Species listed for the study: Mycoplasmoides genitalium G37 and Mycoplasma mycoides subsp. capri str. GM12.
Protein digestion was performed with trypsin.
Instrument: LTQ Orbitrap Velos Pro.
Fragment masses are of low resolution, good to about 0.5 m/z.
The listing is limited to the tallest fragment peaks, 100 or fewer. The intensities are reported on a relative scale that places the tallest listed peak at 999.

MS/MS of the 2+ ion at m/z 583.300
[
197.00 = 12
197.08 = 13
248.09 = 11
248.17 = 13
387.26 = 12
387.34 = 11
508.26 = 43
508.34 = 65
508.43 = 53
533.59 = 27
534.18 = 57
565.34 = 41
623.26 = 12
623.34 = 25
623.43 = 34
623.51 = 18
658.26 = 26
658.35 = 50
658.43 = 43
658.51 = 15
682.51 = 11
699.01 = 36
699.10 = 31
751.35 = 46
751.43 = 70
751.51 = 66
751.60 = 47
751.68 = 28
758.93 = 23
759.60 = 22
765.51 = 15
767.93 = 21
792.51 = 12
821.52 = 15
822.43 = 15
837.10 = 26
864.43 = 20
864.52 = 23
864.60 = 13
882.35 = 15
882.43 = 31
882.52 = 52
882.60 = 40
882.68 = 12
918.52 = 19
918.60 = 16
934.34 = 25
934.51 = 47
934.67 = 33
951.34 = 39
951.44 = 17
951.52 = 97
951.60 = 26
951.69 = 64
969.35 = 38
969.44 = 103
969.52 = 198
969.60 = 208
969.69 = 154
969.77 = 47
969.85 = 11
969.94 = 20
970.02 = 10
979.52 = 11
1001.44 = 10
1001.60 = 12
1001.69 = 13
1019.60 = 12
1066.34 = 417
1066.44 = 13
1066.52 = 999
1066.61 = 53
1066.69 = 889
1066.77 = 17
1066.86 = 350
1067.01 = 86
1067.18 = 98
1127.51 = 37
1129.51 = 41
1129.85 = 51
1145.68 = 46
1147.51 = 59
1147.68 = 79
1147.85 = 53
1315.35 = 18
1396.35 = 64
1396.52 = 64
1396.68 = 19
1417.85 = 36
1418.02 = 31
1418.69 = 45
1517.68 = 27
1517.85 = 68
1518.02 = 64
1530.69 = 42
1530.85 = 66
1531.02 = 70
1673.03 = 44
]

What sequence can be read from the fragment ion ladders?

The precursor ion (m/z 583.300, charge 2+) has a neutral mass of 1164.585 Da.

y series, C-terminal residue first, counted from water plus a proton (19.018):
y ion 508.34: +489.32 = a gap (residues unknown)
y ion 623.43: +115.09 = D
y ion 751.43: +128.00 = K/Q
y ion 882.52: +131.09 = M
y ion 969.60: +87.08 = S
y ion 1066.52: +96.92 = P
How far from the last y ion to MH+? 99.07 = V

b-ion series, N-terminus onward, starting at 1.007 (a proton):
b ion 658.35: +657.34 = a gap (residues unknown)
b ion 918.52: +260.17 = a gap consistent with E + M, or F + L/I, or L/I + M(+15.99), or P + Y
b ion 1019.60: +101.08 = T
Gap between the last b ion and the whole peptide (MH+, less water): 127.98 = K/Q

Result: VPSM(K/Q)D<260.17>T(K/Q), incomplete where a mass is shown.

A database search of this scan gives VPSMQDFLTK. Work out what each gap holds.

- FL: calculated 260.152, observed 260.17
Whole peptide: calculated 1164.585 Da, measured 1164.585.

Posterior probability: 99%
Fragment annotation: y4 at 508.34 | y5 at 623.43 | b6 at 658.35 | y6 at 751.43 | y7-18 at 864.52 | y7 at 882.52 | b8 at 918.52 | y8-18 at 951.52 | y8 at 969.60 | b9 at 1019.60 | y9 at 1066.52